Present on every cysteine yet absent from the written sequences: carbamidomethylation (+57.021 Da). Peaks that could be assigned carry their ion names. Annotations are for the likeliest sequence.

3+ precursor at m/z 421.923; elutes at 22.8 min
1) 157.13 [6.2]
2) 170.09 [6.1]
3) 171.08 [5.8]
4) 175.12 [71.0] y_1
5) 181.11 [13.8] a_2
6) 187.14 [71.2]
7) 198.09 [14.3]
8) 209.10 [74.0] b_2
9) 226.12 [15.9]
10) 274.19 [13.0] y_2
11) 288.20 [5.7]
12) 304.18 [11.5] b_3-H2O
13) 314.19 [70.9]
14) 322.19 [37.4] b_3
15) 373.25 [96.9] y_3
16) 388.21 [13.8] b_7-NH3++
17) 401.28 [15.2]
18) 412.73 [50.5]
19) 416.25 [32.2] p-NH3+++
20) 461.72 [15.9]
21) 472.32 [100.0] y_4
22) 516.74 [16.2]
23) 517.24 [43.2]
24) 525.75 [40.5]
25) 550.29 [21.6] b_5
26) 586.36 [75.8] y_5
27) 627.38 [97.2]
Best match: HAILDKNVVVR
Estimated confidence: very strong
Modifications: none
Backbone bonds with an ion: 8 of 10
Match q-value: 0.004
Precursor neutral mass: 1262.747 Da
Stretches of unproven order: H1-A2, L4-D5

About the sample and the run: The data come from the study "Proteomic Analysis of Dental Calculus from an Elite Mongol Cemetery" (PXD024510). Dental calculus demineralised and proteins extracted by SP3 modified for calculus, trypsin digestion; nanoLC on C18 HSS T3 column, Q Exactive or Q Exactive HF, data-dependent top-12 HCD. Sample details: organism: Homo sapiens; material: dental calculus (archaeological); extract: SP3 protein extraction, trypsin digest. Digested with trypsin.